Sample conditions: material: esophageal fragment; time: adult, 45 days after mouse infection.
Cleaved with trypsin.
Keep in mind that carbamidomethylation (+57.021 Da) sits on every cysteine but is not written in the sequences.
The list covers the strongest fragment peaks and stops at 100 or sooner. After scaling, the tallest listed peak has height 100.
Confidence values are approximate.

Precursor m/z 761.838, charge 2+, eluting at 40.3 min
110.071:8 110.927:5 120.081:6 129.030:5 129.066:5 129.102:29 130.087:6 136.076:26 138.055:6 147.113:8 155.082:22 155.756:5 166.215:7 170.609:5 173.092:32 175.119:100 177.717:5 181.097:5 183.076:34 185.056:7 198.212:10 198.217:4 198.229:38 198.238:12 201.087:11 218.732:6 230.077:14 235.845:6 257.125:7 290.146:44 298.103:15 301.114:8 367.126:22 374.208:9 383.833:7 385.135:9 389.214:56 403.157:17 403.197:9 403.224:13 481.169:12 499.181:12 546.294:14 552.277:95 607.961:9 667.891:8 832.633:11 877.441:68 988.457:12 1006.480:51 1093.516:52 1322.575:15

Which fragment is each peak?
175.119 (y1 +R); 290.146 (y2 +D); 389.214 (y3 +V); 552.277 (y4 +Y); 877.441 (y7 +DPL); 1006.480 (y8 +E); 1093.516 (y9 +S); 1322.575 (y11 +DN); 201.087 (b2 +EA); 183.076 (b2-H2O); 298.103 (b3-H2O); 499.181 (b5-H2O); 173.092 (a2); 230.077 (internal DN); 301.114 (internal ADN); 374.208 (internal PLY); 136.076 (imm. Y)

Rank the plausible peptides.
EADNSEDPLYVDR [0.99]